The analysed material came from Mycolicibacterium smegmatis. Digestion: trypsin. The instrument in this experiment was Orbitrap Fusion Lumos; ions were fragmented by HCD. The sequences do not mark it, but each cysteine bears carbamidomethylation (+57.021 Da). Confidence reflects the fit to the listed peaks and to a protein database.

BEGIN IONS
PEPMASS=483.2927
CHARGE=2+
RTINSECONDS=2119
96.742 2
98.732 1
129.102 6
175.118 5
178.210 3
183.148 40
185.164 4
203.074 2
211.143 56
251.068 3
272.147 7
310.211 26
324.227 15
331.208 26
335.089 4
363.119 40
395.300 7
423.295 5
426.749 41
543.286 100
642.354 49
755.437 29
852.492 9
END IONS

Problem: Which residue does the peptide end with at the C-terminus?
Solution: Residue: arginine (R).

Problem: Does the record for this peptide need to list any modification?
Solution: No modification to report.

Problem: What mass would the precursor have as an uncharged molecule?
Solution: 964.571 Da, which is the difference m/z − 1.00728 multiplied by 2.

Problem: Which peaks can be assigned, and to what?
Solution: 543.286 y5+, 211.143 b2+, 642.354 y6+, 426.749 y8++, 183.148 a2+, 755.437 y7+, 331.208 y3+, 310.211 internal PIV, 324.227 b3+, 852.492 y8+, 395.300 a4+, 272.147 y5++, 423.295 b4+, 175.118 y1+

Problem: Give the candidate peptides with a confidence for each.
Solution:
  LPIVPDGVR (very high)

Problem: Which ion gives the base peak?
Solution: At m/z 543.286 the ion is y5+, which denotes the last 5 residues (PDGVR), charge 1+.

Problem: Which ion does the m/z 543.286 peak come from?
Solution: The peak at m/z 543.286 belongs to y5+, i.e. the last 5 residues (PDGVR), charge 1+.

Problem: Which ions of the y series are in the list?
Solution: y1, y3, y5, y6, y7 and y8.